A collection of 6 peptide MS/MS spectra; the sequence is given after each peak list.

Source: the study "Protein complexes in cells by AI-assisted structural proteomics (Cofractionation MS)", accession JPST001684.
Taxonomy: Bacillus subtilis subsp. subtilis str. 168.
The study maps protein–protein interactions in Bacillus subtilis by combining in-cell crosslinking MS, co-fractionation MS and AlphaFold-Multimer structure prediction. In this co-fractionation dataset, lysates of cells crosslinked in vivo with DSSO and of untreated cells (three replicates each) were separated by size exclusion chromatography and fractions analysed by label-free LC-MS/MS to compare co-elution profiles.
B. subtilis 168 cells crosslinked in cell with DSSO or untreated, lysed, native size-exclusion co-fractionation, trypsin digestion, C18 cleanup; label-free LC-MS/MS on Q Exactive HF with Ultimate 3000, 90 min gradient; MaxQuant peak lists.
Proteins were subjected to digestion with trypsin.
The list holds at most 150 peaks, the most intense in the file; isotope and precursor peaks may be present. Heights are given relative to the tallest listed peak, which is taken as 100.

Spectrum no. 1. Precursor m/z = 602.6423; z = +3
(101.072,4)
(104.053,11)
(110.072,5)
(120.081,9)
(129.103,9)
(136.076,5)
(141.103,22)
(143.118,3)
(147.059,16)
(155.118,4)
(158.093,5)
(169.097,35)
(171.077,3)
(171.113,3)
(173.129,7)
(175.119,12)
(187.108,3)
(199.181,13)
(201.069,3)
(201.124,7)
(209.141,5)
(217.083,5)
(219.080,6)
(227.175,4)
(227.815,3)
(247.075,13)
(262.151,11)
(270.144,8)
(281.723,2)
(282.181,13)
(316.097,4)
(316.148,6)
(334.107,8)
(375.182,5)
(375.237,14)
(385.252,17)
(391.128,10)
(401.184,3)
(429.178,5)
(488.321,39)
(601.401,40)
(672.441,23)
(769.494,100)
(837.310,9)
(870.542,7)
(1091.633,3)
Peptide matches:
1) MDSLC[+71.0371]TDVTPAIILSR (confidence 90%)
Peak identities:
175.119	y_1
262.151	y_2
375.237	y_3
488.321	y_4
672.441	y_6
769.494	y_7
385.252	y_7^2
870.542	y_8
247.075	b_2
334.107	b_3
837.310	b_7
158.093	y_1-NH3
316.097	b_3-H2O
429.178	b_4-H2O
219.080	a_2
141.103	int. PA-CO
169.097	int. PA
173.129	int. SL-CO
199.181	int. II-CO
201.124	int. SL
217.083	int. TD
227.175	int. II
270.144	int. TPA
282.181	int. PAI
391.128	int. C[+71.0371]TD
104.053	M immonium

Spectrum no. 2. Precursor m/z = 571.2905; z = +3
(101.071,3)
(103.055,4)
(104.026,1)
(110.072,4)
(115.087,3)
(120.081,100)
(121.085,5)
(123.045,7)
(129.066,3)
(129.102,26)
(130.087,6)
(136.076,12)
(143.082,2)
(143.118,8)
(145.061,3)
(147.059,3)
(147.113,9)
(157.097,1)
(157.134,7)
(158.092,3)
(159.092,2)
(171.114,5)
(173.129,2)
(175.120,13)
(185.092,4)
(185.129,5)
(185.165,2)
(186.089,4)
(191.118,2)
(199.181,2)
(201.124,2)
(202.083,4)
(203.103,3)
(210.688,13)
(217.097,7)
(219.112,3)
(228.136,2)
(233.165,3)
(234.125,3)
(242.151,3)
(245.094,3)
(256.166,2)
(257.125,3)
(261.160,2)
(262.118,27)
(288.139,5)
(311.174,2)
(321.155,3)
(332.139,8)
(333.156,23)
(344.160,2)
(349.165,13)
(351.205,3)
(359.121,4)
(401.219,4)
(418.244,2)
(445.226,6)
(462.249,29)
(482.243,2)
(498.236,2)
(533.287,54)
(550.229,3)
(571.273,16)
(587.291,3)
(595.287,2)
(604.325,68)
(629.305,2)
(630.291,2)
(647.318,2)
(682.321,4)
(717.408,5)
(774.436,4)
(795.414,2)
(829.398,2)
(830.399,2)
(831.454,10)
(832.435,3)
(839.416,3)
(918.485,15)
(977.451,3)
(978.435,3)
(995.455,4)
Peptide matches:
1) FNAIGSGFSGGLAALC[+71.0371]R (confidence 90%)
Peak identities:
175.120	y_1
349.165	y_2
462.249	y_3
533.287	y_4
604.325	y_5
717.408	y_6
774.436	y_7
831.454	y_8
918.485	y_9
262.118	b_2
333.156	b_3
647.318	b_7
995.455	b_11
158.092	y_1-NH3
332.139	y_2-NH3
445.226	y_3-NH3
587.291	y_5-NH3
245.094	b_2-NH3
629.305	b_7-H2O
630.291	b_7-NH3
977.451	b_11-H2O
978.435	b_11-NH3
234.125	a_2
115.087	int. AA-CO
143.082	int. AA
143.118	int. IG-CO
145.061	int. GS
157.134	int. AI-CO
171.114	int. IG
185.129	int. AI
186.089	int. NA
202.083	int. GSG
228.136	int. GGL
242.151	int. AIG
256.166	int. LAA
288.139	int. LC[+71.0371]
120.081	F immonium
121.085	F immonium iso1

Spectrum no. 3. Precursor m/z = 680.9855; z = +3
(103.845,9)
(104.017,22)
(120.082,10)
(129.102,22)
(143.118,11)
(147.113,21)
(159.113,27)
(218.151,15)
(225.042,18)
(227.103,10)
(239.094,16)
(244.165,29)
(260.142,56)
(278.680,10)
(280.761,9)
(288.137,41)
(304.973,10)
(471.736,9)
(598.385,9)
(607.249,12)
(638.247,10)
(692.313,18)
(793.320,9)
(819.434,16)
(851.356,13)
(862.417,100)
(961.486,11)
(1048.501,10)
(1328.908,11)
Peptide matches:
1) C[+71.0371]IYSSPEAASVGLTEDEAK (confidence 90%)
Peak identities:
147.113	y_1
218.151	y_2
692.313	y_6
862.417	y_8
961.486	y_9
1048.501	y_10
288.137	b_2
851.356	b_7
129.102	y_1-H2O
607.249	b_5-H2O
260.142	a_2
227.103	int. PE

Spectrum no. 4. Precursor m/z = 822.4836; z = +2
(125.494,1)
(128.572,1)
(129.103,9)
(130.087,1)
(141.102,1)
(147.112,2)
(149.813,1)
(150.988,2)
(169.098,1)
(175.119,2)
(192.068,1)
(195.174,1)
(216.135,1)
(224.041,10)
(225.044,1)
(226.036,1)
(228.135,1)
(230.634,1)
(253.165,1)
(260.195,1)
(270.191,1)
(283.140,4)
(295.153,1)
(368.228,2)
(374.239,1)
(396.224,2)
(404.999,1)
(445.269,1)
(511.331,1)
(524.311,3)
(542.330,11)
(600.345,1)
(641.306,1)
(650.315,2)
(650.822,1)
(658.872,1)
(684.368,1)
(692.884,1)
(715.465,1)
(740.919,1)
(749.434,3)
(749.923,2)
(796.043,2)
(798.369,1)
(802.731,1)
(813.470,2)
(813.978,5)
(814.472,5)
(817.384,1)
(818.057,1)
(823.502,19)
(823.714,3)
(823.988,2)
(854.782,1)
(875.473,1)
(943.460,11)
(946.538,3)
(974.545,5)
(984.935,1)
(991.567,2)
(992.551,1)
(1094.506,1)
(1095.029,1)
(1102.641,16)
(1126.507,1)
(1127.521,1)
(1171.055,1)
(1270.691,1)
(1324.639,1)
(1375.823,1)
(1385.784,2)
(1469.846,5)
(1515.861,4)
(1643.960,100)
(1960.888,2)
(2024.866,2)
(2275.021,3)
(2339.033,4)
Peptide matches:
1) LRIQYGGSVKPANIK (confidence 90%)
Peak identities:
147.112	y_1
260.195	y_2
374.239	y_3
445.269	y_4
542.330	y_5
270.191	b_2
511.331	b_4
875.473	b_8
974.545	b_9
1102.641	b_10
600.345	b_11^2
692.884	b_13^2
749.434	b_14^2
129.103	y_1-H2O
130.087	y_1-NH3
253.165	b_2-NH3
684.368	b_13-NH3^2
740.919	b_14-NH3^2
813.470	prec-H2O^2
813.978	prec-NH3^2
1643.960	prec
283.140	int. PAN
396.224	int. PANI

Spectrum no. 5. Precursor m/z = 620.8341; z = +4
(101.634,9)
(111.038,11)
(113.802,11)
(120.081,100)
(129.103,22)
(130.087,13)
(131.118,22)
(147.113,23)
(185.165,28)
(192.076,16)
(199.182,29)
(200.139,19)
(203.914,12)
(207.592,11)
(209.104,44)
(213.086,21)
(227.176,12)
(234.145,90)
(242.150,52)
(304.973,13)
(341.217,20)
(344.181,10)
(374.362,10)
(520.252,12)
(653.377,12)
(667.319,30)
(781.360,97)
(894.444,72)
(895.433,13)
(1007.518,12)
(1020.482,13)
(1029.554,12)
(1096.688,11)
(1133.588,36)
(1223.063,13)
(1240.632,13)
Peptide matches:
1) AHPDVFNILLQVLEDGRLTDSK (confidence 90%)
Peak identities:
147.113	y_1
234.145	y_2
1020.482	y_9
1133.588	y_10
209.104	b_2
520.252	b_5
667.319	b_6
781.360	b_7
894.444	b_8
1007.518	b_9
129.103	y_1-H2O
130.087	y_1-NH3
199.182	int. IL-CO
213.086	int. PD
227.176	int. IL
242.150	int. LQ
341.217	int. NIL
120.081	F immonium

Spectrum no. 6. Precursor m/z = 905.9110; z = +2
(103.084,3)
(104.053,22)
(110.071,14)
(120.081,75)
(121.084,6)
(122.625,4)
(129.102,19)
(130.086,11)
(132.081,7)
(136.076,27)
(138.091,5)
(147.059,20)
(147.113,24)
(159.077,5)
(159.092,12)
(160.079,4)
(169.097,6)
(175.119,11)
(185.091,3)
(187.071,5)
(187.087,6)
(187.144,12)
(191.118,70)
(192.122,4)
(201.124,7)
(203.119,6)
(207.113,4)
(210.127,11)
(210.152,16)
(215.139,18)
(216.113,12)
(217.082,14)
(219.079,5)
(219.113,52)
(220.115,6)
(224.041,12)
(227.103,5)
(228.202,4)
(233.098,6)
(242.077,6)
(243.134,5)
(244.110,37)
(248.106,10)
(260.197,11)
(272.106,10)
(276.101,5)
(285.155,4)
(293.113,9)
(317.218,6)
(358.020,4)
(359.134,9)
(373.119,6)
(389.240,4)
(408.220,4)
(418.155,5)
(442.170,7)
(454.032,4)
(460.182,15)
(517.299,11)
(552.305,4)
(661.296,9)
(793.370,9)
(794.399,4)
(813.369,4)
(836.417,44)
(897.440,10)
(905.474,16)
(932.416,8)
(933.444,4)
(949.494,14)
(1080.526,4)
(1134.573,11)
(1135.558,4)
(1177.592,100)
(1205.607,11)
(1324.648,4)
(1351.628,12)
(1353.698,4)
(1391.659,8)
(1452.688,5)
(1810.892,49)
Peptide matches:
1) GWDTC[+71.0371]PMIGFDAEAVK (confidence 90%)
Peak identities:
147.113	y_1
317.218	y_3
517.299	y_5
836.417	y_8
949.494	y_9
1080.526	y_10
1177.592	y_11
1351.628	y_12
1452.688	y_13
244.110	b_2
359.134	b_3
460.182	b_4
129.102	y_1-H2O
130.086	y_1-NH3
442.170	b_4-H2O
216.113	a_2
159.077	int. DA-CO
187.071	int. DA
217.082	int. DT
248.106	int. TC[+71.0371]-CO
272.106	int. C[+71.0371]P
276.101	int. TC[+71.0371]
661.296	int. PMIGFD
104.053	M immonium
120.081	F immonium
159.092	W immonium
121.084	F immonium iso1